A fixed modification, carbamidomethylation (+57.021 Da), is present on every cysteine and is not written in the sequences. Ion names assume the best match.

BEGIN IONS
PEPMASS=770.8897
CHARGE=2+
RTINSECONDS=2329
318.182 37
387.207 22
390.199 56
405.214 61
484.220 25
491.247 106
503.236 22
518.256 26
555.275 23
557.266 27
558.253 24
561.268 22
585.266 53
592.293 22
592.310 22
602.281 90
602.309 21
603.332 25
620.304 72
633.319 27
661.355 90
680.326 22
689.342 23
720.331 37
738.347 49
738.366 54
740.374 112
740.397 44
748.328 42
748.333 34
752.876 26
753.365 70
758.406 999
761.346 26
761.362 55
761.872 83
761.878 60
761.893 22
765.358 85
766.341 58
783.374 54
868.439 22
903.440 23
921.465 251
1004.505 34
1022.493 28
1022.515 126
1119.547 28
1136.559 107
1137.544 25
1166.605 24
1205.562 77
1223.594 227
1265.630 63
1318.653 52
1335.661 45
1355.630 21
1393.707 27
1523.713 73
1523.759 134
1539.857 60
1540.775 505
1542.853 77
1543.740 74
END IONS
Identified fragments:
| m/z | ion |
|---|---|
| 318.182 | b_3 |
| 387.207 | b_4-H2O |
| 390.199 | y_3 |
| 405.214 | b_4 |
| 491.247 | y_4 |
| 592.310 | a_6 |
| 620.304 | b_6 |
| 661.355 | y_6 |
| 740.397 | y_7-H2O |
| 758.406 | y_7 |
| 761.878 | p-H2O 2+ |
| 765.358 | b_7-H2O |
| 766.341 | b_7-NH3 |
| 783.374 | b_7 |
| 921.465 | y_8 |
| 1004.505 | y_9-H2O |
| 1022.515 | y_9 |
| 1136.559 | y_10 |
| 1223.594 | y_11 |
| 1265.630 | b_12 |
| 1318.653 | y_12-H2O |
| 1393.707 | y_13 |
| 1540.775 | p |
Proposed sequence: FGLSNTYPGLTNEK
Confidence: 99%
PTMs: none
Calculated mass: 1539.7569 Da
Explained intensity: 64%
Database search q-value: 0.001
Cleavage: one end was not made by the enzyme
Residues the ladder does not order: G2-L3, G9-L10, E13-K14

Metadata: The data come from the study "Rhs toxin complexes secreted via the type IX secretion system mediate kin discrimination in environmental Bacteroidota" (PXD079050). This sample is of Chryseobacterium nematophagum origin. Conditions of this sample: material: culture supernatant (secreted proteins); time: overnight culture; extract: TCA precipitation. Protease used: trypsin. The data come from timsTOF HT.